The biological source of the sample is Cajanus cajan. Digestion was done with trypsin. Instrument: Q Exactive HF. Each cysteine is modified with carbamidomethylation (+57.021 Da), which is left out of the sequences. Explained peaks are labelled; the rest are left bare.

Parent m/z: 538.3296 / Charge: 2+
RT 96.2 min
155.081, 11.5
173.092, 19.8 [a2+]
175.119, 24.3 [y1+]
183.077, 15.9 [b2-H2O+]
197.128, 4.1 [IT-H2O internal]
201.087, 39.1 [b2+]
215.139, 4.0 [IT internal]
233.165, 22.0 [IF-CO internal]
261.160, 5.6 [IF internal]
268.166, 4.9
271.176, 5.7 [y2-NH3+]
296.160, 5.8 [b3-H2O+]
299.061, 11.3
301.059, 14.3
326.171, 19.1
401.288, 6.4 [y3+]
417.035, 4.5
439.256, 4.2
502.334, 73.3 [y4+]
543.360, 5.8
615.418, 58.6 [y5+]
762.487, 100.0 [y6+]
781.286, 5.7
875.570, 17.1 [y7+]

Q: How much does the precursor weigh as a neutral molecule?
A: 1074.645 Da; that is (m/z − 1.00728) times 2.

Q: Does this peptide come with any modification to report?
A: Nope.

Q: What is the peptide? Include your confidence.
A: EAIFITLIR
ID confidence: near certain, 99%
Other contenders: -

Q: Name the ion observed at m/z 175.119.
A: m/z 175.119 corresponds to y1+, i.e. the last residue (R), charge 1+.

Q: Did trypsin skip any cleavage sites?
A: No.